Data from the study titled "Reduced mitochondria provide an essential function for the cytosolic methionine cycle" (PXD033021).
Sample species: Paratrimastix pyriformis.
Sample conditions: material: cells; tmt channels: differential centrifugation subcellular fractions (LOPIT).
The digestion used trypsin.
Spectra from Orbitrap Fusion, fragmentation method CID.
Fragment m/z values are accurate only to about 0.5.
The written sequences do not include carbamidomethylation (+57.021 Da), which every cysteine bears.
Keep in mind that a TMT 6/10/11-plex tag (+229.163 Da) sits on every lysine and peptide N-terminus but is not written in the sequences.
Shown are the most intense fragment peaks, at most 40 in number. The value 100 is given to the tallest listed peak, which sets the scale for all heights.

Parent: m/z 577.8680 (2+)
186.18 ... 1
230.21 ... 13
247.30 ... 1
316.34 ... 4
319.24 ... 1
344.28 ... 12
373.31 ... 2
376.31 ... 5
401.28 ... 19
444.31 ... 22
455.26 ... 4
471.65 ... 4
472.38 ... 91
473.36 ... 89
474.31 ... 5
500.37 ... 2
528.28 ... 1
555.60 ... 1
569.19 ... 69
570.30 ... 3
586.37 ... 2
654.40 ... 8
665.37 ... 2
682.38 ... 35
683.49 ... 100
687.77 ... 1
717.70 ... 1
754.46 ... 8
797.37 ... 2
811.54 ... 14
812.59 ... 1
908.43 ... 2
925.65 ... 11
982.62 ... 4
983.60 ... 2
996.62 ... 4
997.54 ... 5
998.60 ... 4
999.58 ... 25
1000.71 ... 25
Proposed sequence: NGAPLPK, probability 0.99
Modifications: only the fixed ones | Formula: C47[13C]8H93N11[15N]2O13 | Precursor error: -0.9 ppm | Intensity explained: 81% | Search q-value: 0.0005 | From protein: Ribosome production factor 1 (PAPYR_6219, A0ABQ8UI52) | Residues: 1323-1329 | Species: Paratrimastix pyriformis | Order not shown by the fragments: none
Fragment annotation: 316.34 -> a1 | 344.28 -> b1 | 373.31 -> a2 | 376.31 -> y1 | 401.28 -> b2 | 444.31 -> a3 | 455.26 -> b3-17 | 472.38 -> b3 | 473.36 -> y2 | 474.31 -> y2 isotope | 569.19 -> parent-18^2+ | 586.37 -> y3 | 654.40 -> a5 | 665.37 -> b5-17 | 682.38 -> b5 | 683.49 -> y4 | 754.46 -> y5 | 811.54 -> y6 | 812.59 -> y6 isotope